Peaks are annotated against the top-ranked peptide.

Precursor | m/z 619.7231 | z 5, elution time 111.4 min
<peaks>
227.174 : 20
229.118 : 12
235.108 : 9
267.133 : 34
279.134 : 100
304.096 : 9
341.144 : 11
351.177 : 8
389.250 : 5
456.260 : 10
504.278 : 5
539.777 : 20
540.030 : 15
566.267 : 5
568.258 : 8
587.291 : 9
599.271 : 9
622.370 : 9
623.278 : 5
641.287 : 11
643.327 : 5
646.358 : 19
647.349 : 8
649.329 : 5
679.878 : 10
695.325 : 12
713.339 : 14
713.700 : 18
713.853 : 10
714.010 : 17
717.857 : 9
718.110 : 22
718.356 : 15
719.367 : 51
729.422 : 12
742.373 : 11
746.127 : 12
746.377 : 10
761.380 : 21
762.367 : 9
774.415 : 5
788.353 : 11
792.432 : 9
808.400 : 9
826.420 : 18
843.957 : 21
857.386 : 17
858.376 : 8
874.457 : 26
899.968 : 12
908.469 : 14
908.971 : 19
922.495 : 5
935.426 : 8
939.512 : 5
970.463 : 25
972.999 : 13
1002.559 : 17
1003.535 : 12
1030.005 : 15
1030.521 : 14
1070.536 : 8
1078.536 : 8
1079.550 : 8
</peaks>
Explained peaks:
b2: 227.174
internal-PNE: 341.144
internal-VNH: 351.177
y3: 389.250
y10(2+): 622.370
y5: 646.358
y11(2+): 679.878
y18(3+): 719.367
y12(2+): 729.422
y6: 761.380
b7-H2O: 774.415
b7: 792.432
y14(2+): 843.957
y7: 874.457
y15-NH3(2+): 899.968
y15(2+): 908.469
y15(2+) 13C: 908.971
b8-NH3: 922.495
b8: 939.512
y16(2+): 972.999
y8: 1002.559
y17(2+): 1030.005
y18(2+): 1078.536
Proposed peptides:
  ILVNHQSFPNEENDVDKIKLDQETLR: 0.99
Mods: none
Molecular formula: C134H216N38O46
Calculated monoisotopic mass: 3093.5731 Da
Error: +1.9 ppm
Bonds covered: 15 of 25
From protein: Ras-related protein Rab-32 (RAB32, Q13637)
Neutral mass: 3093.579 Da
Stretches of unproven order: V3-S7, N13-D14, K17-I18, Q22-E23, T24-R26

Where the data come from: Taxon: Homo sapiens. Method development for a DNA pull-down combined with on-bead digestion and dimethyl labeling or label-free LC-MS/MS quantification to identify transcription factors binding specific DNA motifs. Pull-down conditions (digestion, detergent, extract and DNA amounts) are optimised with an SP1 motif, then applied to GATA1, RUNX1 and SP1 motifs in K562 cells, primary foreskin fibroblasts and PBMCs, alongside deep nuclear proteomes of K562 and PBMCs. Digestion: trypsin. Peptide fragmentation: HCD.